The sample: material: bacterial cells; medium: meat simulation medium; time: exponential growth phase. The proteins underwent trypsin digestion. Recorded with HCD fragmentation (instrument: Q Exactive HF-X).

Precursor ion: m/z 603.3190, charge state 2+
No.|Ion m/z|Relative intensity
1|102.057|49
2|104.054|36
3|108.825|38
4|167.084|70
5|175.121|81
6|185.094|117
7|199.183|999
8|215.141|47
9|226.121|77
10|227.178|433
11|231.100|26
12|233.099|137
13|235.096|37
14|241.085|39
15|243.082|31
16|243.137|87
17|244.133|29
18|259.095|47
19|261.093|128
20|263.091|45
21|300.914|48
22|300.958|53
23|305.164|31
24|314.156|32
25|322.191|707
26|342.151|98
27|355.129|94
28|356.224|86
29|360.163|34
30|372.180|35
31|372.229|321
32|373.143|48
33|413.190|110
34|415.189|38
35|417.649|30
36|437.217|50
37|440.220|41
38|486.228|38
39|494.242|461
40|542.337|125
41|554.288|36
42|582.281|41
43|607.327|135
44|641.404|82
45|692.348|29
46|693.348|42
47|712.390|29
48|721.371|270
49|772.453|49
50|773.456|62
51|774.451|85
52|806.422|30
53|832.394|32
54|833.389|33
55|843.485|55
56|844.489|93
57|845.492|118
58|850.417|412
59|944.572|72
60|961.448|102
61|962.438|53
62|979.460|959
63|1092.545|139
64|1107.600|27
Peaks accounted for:
a_2	199.183
y_8	979.460
y_2	322.191
y_4	494.242
b_2	227.178
y_7	850.417
y_6	721.371
y_9	1092.545
y_5	607.327
y_8-18	961.448
int(EEN-18)	355.129
int(LE)	243.137
b_3	356.224
y_1	175.121
y_8-17	962.438
y_3	437.217
imm E	102.057
int(EEN)	373.143
int(LE-28)	215.141
int(EE)	259.095
b_5-17	582.281
int(EE-18)	241.085
int(LEEN)	486.228
int(LEE)	372.180
y_7-17	833.389
y_2-17	305.164
b_6	712.390
int(EE-28)	231.100
Peptide call: LLEENIGDFR 0.99
Mods: none
Precursor mass error: +12.1 ppm
Bonds covered: 9 of 9
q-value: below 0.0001
Measured neutral mass: 1204.623 Da
Apparently also in the isolation window: EMVAMVGLPQK (2+), giving b_2 261.093, b_3 360.163, y_3 372.229, y_5 542.337, y_6 641.404, y_7 772.453, y_8 843.485